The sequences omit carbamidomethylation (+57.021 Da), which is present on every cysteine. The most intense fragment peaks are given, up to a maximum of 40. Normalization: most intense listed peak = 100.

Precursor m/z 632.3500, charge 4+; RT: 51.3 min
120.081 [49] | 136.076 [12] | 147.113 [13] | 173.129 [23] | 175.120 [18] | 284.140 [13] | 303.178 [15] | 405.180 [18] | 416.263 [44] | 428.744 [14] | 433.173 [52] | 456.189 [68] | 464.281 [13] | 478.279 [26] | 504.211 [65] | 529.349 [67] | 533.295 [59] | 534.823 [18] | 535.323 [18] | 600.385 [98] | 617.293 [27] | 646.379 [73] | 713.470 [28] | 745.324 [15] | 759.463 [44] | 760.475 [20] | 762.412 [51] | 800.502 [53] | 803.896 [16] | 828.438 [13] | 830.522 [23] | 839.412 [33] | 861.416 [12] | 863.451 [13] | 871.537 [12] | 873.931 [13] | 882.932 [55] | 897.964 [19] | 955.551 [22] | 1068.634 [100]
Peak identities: 1068.634 b10+; 600.385 y5+; 456.189 int. PWGD; 529.349 y4+; 800.502 y7+; 762.412 b14++; 416.263 y3+; 713.470 y6+; 478.279 b9++; 955.551 b9+; 897.964 b17-H2O++; 535.323 b10++ M+1; 175.120 y1+; 534.823 b10++; 303.178 y2+; 428.744 b8++; 863.451 b16++; 284.140 int. PW; 871.537 y8+
Peptide matches:
1. IGLIHGHQVIPWGDMASLALLQR via the M+1 peak: fairly confident, 90%
Modified residues: none
Molecular formula: C115H185N33O29S
Theoretical neutral mass: 2524.3737 Da
Explained intensity: 52%
Protein match: Vacuolar protein sorting-associated protein 29 (VPS29, Q9UBQ0)
Organism: Homo sapiens

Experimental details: The analysed material came from Homo sapiens. Digest: trypsin. For these spectra the fragmentation method was HCD.